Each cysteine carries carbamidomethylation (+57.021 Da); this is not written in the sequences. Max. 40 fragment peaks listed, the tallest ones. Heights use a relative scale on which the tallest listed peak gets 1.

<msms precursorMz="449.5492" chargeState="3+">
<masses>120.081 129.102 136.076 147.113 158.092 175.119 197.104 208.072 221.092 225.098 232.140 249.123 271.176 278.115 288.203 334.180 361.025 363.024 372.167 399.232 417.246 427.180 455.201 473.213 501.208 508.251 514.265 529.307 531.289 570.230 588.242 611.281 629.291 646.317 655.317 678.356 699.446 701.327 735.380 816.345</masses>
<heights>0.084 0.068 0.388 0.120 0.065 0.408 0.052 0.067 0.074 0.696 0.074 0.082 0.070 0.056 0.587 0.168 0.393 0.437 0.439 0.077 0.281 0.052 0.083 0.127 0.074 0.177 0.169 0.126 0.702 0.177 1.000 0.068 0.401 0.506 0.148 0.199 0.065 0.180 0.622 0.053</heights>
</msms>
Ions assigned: [(175.119, "y1"), (288.203, "y2"), (417.246, "y3"), (531.289, "y4"), (646.317, "y5"), (225.098, "b2"), (372.167, "b3"), (473.213, "b4"), (588.242, "b5"), (701.327, "b6"), (158.092, "y1-NH3"), (271.176, "y2-NH3"), (399.232, "y3-H2O"), (514.265, "y4-NH3"), (629.291, "y5-NH3"), (455.201, "b4-H2O"), (570.230, "b5-H2O"), (197.104, "a2"), (249.123, "int(FT)"), (501.208, "int(HFTD)"), (120.081, "immonium F")]
Possible sequences:
1) SHFTDLDNEIR, high, 99%
Modifications: none | Molecular formula: C57H87N17O21 | Monoisotopic mass: 1345.6262 Da | Matched intensity: 65% | Cleavages seen: 9 of 10 | Observed mass: 1345.626 Da | Order taken from the database: S1-H2

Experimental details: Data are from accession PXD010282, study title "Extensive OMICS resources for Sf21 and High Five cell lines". Species in the dataset: Spodoptera frugiperda and Trichoplusia ni. Sample conditions: strain: High Five; material: cells; extract: tryptic peptides, high pH reversed-phase prefractionated; method: MaxQuant Andromeda peak list, HCD FTMS. Peptides were generated by digestion with trypsin. Where isotope peaks gave a fragment's charge, it was converted to its singly charged m/z.